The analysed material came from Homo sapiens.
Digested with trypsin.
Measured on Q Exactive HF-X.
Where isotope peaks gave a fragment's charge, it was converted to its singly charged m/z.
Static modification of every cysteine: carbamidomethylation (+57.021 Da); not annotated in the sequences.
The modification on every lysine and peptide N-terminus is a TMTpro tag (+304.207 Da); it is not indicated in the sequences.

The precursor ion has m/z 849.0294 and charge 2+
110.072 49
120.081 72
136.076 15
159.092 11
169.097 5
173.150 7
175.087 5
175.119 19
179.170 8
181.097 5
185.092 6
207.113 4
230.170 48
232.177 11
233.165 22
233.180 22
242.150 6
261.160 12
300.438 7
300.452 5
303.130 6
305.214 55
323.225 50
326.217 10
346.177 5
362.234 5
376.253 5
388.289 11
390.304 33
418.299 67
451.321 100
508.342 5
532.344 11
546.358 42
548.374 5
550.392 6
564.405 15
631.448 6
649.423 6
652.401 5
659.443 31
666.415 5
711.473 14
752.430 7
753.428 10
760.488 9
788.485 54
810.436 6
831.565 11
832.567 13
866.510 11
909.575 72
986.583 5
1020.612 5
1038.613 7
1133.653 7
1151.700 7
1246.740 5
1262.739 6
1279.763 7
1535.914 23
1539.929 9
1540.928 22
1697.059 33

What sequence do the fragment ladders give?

The precursor is at m/z 849.0294, its charge is 2+, and its neutral mass is 1696.044 Da.

y ladder from the C-terminus, baseline water + proton = 19.018:
y1 451.321: +432.303 = K(+304.21)
y2 564.405: +113.084 = L/I
y3 711.473: +147.068 = F
y5 909.575: +198.102 = a gap (could be P + T, in either order)
y6 1038.613: +129.038 = E
y7 1151.700: +113.087 = L/I
y8 1279.763: +128.063 = Q
Intact peptide (MH+) less the final y ion: 417.29 = L/I with the terminal +304.21

From a start of one proton (1.007), the b ions read from the N-terminal end:
b1 418.299: +417.292 = L/I with the terminal +304.21
b2 546.358: +128.059 = Q
b3 659.443: +113.085 = L/I
b4 788.485: +129.042 = E
b6 986.583: +198.098 = a gap (could be P + T, in either order)
b7 1133.653: +147.070 = F
b8 1246.740: +113.087 = L/I
From the end of the b ladder to the whole peptide (MH+, less water): 432.30 = K(+304.21)

These steps get as far as LQLE[198.098 Da]FLK, leaving the gaps open. Any L could be I.

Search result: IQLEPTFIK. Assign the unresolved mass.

The gap of 198.098 is PT, calculated 198.100.
Peptide mass: 1696.042 Da (calculated).

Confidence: near certain, 99%
Assigned peaks: 120.081 imm(F) | 233.165 internal FI-28 | 242.150 internal QL | 261.160 internal FI | 305.214 tag ion | 346.177 internal PTF | 390.304 a1 | 418.299 b1 | 451.321 y1 | 546.358 b2 | 564.405 y2 | 631.448 a3 | 659.443 b3 | 711.473 y3 | 760.488 a4 | 788.485 b4 | 909.575 y5 | 986.583 b6 | 1020.612 y6-18 | 1038.613 y6 | 1133.653 b7 | 1151.700 y7 | 1246.740 b8 | 1262.739 y8-17 | 1279.763 y8 | 1697.059 precursor